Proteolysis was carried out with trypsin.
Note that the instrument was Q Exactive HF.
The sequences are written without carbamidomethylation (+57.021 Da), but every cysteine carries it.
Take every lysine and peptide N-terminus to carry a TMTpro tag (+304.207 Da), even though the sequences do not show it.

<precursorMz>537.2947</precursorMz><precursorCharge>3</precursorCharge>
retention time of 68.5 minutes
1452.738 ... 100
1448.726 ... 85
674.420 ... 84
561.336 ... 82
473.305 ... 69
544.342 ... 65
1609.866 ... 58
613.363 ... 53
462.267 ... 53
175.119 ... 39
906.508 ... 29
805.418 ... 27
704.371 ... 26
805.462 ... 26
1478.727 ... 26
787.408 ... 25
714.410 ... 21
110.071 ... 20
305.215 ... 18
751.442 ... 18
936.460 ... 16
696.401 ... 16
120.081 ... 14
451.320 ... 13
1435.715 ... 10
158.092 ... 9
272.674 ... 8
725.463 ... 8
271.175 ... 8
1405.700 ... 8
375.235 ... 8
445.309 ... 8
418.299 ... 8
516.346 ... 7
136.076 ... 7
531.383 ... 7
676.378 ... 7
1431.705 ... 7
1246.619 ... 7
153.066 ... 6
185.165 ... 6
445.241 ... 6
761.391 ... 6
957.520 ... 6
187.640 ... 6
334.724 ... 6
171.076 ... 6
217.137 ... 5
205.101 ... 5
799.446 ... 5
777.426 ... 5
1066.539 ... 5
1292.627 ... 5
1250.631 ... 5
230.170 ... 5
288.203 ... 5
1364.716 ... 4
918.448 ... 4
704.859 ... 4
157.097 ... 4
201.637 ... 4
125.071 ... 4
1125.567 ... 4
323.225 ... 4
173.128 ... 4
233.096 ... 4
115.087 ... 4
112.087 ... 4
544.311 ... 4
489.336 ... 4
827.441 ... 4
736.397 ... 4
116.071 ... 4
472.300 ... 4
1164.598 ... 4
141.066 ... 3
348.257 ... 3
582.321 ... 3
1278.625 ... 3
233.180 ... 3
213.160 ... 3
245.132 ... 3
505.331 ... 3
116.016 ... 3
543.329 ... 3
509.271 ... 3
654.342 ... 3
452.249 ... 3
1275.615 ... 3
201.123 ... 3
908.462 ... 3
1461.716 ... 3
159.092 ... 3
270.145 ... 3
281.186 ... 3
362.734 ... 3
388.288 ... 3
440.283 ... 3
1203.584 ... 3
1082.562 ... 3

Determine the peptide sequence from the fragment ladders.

The uncharged mass of the precursor at m/z 537.2947 (3+) is 1608.862 Da.

y series, read from the C-terminus, beginning at water plus a proton (19.018):
y1 175.119: +156.101 = R
y2 288.203: +113.084 = L/I
y3 375.235: +87.032 = S
y4 462.267: +87.032 = S
y5 561.336: +99.069 = V
y6 674.420: +113.084 = L/I
y7 805.462: +131.042 = M
y8 906.508: +101.046 = T
y9 1066.539: +160.031 = C(+57.02)
Subtract the last y ion from the whole peptide (MH+): 543.33 = residues not identified by this step

The b series is read from the N-terminus and starts from a proton (1.007):
b2 473.305: +472.298 = a gap, perhaps A + P, after taking off the terminal +304.21
b3 544.342: +71.037 = A
b4 704.371: +160.029 = C(+57.02)
b5 805.418: +101.047 = T
b6 936.460: +131.042 = M

From these steps alone: [gap 472.298]ACTMLVSSLR. Leu and Ile weigh the same, so both are written L.

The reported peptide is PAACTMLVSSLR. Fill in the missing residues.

472.298 Da is [+304.2071]-PA, whose residues add up to 472.297.
Total: 1608.865 Da calculated, 1608.862 Da from the precursor.

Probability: 99%
Ion assignments:
112.087	imm(R-NH3)
158.092	y1-NH3
173.128	internal SL-CO
175.119	y1
185.165	internal LV-CO
201.123	internal SL
205.101	internal TM-CO
213.160	internal LV
217.137	internal ML-CO
233.096	internal TM
245.132	internal ML
271.175	y2-NH3
288.203	y2
305.215	tag ion
375.235	y3
445.241	y4-NH3
445.309	a2
462.267	y4
473.305	b2
516.346	a3
543.329	y5-H2O
544.311	y5-NH3
544.342	b3
561.336	y5
674.420	y6
676.378	a4
704.371	b4
777.426	a5
787.408	b5-H2O
805.418	b5
805.462	y7
906.508	y8
908.462	a6
918.448	b6-H2O
936.460	b6
1066.539	y9
1609.866	prec